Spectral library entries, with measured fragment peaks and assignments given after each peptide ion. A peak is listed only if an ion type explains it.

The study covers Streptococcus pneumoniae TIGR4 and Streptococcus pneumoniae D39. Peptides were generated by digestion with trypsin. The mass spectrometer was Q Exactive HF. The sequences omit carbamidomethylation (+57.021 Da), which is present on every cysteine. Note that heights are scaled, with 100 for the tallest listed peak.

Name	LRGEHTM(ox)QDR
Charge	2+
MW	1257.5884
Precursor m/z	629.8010
mz rel_int Ion
597.80 100 prec-CH4SO^2
175.12 30 y1
253.17 10 b2-NH3
1020.49 6 b9-CH4SO
456.26 6 b4
621.29 5 prec-NH3^2
925.41 5 y8-CH4SO
620.78 4 prec-H2O^2
739.35 4 y6-CH4SO
270.19 3 b2
418.20 3 y3
112.09 3 immonium R-NH3
593.31 2 b5
401.17 2 y3-NH3
694.36 2 b6
158.09 2 y1-NH3
803.34 1 y6
290.15 1 y2
989.43 1 y8
110.07 1 immonium H
273.12 1 y2-NH3
1084.49 1 b9
533.75 1 b9-H2O^2
//
Assignment confidence: 99%